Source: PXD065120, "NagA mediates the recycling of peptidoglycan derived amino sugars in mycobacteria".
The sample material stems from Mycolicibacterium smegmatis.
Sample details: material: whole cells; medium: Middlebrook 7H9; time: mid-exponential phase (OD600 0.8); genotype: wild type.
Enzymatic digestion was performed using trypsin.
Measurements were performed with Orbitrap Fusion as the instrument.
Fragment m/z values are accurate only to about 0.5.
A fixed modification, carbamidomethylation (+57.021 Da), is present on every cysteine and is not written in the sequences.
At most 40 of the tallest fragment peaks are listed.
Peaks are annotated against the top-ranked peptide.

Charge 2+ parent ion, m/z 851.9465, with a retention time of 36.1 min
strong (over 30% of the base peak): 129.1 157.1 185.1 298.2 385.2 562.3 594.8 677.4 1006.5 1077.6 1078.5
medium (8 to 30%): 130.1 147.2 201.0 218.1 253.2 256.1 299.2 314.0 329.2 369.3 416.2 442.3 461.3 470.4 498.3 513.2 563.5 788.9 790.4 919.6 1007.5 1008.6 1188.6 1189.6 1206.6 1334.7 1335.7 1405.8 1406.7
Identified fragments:
ion	m/z
y1	147.2
y2	218.1
y4	461.3
y5	562.3
y6	677.4
y7	790.4
y8	919.6
y9	1006.5
y10	1077.6
y12	1334.7
y13	1405.8
b2	185.1
b3	298.2
b4	369.3
b5	498.3
y1-H2O	129.1
y11-NH3	1188.6
a2	157.1
a5	470.4
y9 M+1	1007.5
y11-NH3 M+1	1189.6
y13 M+1	1406.7
Likeliest peptide: ALIAEQASEIDTKDAK [very strong, 99%]
Modified residues: none
Molecular formula: C72H123N19O28
Monoisotopic mass: 1701.8785 Da
Mass error: -0.0 ppm
Intensity explained: 66%
Cleavages seen: 13 of 15
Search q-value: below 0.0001
Observed mass: 1701.878 Da
Order not fixed by the main ion series: A1-L2, K13-D14